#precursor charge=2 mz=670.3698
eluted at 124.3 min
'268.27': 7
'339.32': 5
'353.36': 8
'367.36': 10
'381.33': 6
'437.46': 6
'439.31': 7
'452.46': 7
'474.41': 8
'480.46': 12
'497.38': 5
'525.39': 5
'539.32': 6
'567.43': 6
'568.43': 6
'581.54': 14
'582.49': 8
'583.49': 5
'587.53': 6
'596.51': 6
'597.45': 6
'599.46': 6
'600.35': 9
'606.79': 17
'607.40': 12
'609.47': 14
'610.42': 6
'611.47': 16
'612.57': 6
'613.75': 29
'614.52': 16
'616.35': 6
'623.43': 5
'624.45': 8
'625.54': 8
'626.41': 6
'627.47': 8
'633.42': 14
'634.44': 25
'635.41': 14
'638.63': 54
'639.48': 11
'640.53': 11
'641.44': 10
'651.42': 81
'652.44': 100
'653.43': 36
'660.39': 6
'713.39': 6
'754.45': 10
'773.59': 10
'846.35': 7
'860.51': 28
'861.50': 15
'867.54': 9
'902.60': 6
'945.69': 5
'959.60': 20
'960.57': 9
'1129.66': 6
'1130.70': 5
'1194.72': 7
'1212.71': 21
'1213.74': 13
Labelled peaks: y6 860.51, y7 959.60, y6 isotope 861.50, b6-H2O 609.47, b5 or y7 2+ 480.46, y4 600.35, y7 isotope 960.57, a4 353.36, b6 627.47, b3 268.27, b4 381.33, y5 713.39, b6-H2O isotope 610.42, y9 1129.66, y3 437.46, a6 599.46, y9 isotope 1130.70
Best match: LPGLVFLYM[Oxidation]E[Methyl]K
Certainty: toss-up, 40%
Observed mass: 1338.725 Da

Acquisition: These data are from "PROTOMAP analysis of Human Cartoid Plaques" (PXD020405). Sample species: Homo sapiens. The sample: material: carotid atherosclerotic plaque tissue; clinical group: carotid atherosclerosis; method: SDS-PAGE in-gel tryptic digest, label-free LC-MS/MS; fraction: gel band 9. Proteins were proteolysed with trypsin. Which fragmentation method? CID. Fragment m/z values are accurate only to about 0.5.